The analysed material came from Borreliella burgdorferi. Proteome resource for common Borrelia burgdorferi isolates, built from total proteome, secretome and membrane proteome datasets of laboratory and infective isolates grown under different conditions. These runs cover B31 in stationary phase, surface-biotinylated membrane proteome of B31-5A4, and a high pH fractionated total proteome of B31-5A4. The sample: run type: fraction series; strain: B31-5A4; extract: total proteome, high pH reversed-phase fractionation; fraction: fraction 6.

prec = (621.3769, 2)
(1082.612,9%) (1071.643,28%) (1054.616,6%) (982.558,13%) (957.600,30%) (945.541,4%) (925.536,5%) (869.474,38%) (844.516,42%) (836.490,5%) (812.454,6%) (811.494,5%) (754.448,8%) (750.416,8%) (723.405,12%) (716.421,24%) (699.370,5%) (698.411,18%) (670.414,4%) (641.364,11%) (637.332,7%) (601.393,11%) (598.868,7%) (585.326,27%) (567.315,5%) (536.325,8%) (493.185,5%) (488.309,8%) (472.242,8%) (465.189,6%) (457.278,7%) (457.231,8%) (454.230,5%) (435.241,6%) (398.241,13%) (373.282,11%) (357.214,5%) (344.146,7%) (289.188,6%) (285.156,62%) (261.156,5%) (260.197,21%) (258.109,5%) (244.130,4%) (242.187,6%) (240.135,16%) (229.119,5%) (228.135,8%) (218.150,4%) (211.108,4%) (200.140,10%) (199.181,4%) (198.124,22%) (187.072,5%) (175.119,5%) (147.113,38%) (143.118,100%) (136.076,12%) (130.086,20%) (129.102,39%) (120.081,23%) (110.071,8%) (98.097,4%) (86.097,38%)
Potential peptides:
1. [Acetyl]-KNLKN[Deamidated]LEVIK - 0.99
PTMs: acetylation on the N-terminus and deamidation on N5 | Elemental formula: C56H100N14O17 | Calculated mass: 1240.7391 Da | Error: +0.1 ppm | Explained intensity: 64% | Backbone bonds with an ion: 8 of 9 | Measured neutral mass: 1240.739 Da | Residues the ladder does not order: E7-V8
Fragment annotation:
- 147.113: y1+
- 260.197: y2+
- 488.309: y4+
- 601.393: y5+
- 716.421: y6+
- 844.516: y7+
- 957.600: y8+
- 1071.643: y9+
- 536.325: y9++
- 285.156: b2+
- 398.241: b3+
- 641.364: b5+
- 754.448: b6+
- 982.558: b8+
- 129.102: y1-H2O+
- 130.086: y1-NH3+
- 242.187: y2-H2O+
- 698.411: y6-H2O+
- 1054.616: y9-NH3+
- 143.118: a1+
- 200.140: int. NL-CO
- 228.135: int. NL
- 229.119: int. N[Deamidated]L
- 244.130: int. KN[Deamidated]
- 357.214: int. LKN[Deamidated]
- 457.231: int. N[Deamidated]LEV
- 86.097: immonium L/I